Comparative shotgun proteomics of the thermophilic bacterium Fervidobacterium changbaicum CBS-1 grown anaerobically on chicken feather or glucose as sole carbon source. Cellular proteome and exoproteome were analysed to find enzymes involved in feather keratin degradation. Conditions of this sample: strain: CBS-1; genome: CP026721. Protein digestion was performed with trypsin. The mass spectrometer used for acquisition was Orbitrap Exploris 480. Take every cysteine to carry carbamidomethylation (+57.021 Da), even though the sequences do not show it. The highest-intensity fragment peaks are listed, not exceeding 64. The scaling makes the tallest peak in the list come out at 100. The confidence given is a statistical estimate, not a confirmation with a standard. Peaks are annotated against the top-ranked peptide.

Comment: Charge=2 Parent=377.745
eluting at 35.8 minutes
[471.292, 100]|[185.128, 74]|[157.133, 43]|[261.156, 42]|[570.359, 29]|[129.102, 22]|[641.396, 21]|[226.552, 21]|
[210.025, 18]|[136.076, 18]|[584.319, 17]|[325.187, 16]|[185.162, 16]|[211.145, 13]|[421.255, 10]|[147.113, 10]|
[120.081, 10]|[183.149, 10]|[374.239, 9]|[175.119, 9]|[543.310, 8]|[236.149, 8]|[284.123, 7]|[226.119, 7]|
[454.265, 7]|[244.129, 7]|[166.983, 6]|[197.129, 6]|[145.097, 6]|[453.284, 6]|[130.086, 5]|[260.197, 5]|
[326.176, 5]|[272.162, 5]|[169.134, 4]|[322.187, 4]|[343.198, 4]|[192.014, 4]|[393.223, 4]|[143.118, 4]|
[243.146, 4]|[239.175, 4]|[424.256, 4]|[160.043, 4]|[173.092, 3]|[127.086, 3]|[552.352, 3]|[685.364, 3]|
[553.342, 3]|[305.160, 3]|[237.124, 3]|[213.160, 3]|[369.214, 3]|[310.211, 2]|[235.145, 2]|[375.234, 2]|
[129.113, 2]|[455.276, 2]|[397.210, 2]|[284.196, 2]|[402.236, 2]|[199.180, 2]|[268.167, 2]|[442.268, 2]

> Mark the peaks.
147.113 [y1 +K] | 261.156 [y2 +N] | 374.239 [y3 +L] | 471.292 [y4 +P] | 236.149 [y4^2] | 570.359 [y5 +V] | 641.396 [y6 +A] | 185.128 [b2 +IA] | 284.196 [b3 +V] | 129.102 [y1-H2O] | 130.086 [y1-NH3] | 243.146 [y2-H2O] | 244.129 [y2-NH3] | 453.284 [y4-H2O] | 454.265 [y4-NH3] | 157.133 [a2] | 169.134 [VP-CO internal] | 183.149 [PL-CO internal] | 197.129 [VP internal] | 211.145 [PL internal] | 268.167 [AVP internal] | 310.211 [VPL internal] | 325.187 [PLN internal] | 424.256 [VPLN internal]

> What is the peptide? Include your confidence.
IAVPLNK
Probability: 99%

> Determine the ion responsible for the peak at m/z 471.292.
The ion y4 accounts for m/z 471.292: the last 4 residues (PLNK), charge 1+.

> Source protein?
Carbohydrate family 9 binding domain-like (CBS1_04810, A0ABX5QRU5), residues 160 to 166.

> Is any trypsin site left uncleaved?
None.